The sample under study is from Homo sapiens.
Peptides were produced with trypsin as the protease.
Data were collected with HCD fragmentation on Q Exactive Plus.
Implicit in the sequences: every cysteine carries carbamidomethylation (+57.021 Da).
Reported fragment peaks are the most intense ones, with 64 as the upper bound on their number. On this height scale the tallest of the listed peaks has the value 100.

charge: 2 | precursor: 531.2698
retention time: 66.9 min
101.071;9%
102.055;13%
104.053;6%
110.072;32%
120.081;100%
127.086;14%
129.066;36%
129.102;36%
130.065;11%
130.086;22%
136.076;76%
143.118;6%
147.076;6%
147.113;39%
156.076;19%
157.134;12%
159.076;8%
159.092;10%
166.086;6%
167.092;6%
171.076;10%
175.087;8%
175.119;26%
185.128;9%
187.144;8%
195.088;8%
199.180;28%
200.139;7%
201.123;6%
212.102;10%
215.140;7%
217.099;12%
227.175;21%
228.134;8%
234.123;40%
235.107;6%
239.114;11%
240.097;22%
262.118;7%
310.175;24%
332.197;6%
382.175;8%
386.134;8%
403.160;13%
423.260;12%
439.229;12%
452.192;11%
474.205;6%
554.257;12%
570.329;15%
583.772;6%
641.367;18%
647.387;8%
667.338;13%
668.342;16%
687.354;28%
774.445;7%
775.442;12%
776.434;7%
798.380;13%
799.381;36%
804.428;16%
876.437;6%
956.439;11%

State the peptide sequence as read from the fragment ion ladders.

The precursor ion (m/z 531.2698, charge 2+) has a neutral mass of 1060.525 Da.

y fragments, read from the C-terminus, starting with one water and one proton (19.018):
y1 147.113: +128.095 = K
y2 310.175: +163.062 = Y
y3 423.260: +113.085 = L/I
y4 570.329: +147.069 = F
y5 641.367: +71.038 = A
y6 804.428: +163.061 = Y
Step from the final y ion to the whole peptide (MH+): 257.10 = a mass that would fit A + W, or E + Q

Sequence with mass gaps: [257.10 Da]YAFLYK. Each L may be isoleucine.

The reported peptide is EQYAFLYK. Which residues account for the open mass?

257.10 = EQ (calculated 257.101)
The whole peptide comes to 1060.523 Da, against 1060.525 measured.

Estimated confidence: 99%
Peak annotations: 120.08 is F immonium | 136.08 is Y immonium | 147.11 is y1 | 129.10 is y1-H2O | 310.18 is y2 | 130.09 is y1-NH3 | 240.10 is b2-H2O | 641.37 is y5 | 804.43 is y6 | 570.33 is y4 | 403.16 is b3-H2O | 102.06 is a1 | 423.26 is y3 | 101.07 is Q immonium | 382.18 is int YAF | 332.20 is int AFL